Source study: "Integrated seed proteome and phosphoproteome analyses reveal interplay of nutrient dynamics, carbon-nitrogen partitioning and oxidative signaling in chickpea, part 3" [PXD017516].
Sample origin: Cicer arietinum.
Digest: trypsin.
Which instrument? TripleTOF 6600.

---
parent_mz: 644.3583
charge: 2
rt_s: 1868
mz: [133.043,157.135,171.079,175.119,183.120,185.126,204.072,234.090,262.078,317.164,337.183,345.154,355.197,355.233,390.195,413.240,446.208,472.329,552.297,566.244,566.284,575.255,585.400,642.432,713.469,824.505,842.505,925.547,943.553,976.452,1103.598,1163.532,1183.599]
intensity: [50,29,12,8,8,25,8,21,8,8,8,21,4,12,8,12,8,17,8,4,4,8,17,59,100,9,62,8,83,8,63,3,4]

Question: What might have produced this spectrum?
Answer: {"AIC[Carbamidomethyl]TEAGLLALR": "99%"}

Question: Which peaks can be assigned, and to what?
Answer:
175.119: y1
472.329: y4
585.400: y5
642.432: y6
713.469: y7
842.505: y8
943.553: y9
1103.598: y10
552.297: y10++
185.126: b2
345.154: b3
446.208: b4
575.255: b5
824.505: y8-H2O
413.240: y8-NH3++
925.547: y9-H2O
157.135: a2
317.164: a3
355.233: internal AGLL
133.043: immonium C(cam)